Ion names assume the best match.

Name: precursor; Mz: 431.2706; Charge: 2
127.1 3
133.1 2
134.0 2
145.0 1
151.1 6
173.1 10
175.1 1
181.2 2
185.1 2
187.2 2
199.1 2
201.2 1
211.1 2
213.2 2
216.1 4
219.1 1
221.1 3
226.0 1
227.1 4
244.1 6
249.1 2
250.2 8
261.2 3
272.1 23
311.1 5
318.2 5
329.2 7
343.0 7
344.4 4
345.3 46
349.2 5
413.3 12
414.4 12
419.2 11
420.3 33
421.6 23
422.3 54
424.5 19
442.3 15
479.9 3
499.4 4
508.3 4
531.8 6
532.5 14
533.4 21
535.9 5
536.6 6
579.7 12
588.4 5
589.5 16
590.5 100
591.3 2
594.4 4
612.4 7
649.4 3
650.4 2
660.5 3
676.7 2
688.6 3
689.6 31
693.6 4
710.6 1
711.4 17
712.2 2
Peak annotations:
y1: 151.1
y2: 250.2
y4: 420.3
y5: 533.4
y6: 590.5
y7: 689.6
b2: 173.1
b3: 272.1
b4: 329.2
b5: 442.3
b6: 499.4
b7: 612.4
b8: 711.4
b4-18: 311.1
b7-18: 594.4
a3: 244.1
y7^2 or y3-18: 345.3
p-18^2: 422.3
y6 iso1: 591.3
Potential peptides:
#1 GDVGLGLVK[Label:2H(4)] | almost certain
Error: -0.3 ppm; Matched intensity: 64%; Backbone bonds with an ion: 7 of 8; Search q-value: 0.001; Source protein: Staphylococcal nuclease domain-containing protein 1 (SND1, Q7KZF4); Species: Homo sapiens; Precursor neutral mass: 860.527 Da; Residues whose order the peaks leave open: G1-D2

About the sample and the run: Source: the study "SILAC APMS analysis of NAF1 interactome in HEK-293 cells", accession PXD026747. Taxon: Homo sapiens. Conditions of this sample: strain: Flp-In T-REx 293; material: cells; time: 3 h induction. The enzyme used for digestion was trypsin. Instrument used: LTQ Orbitrap Elite. The fragment scans are low resolution (about ±0.5 m/z).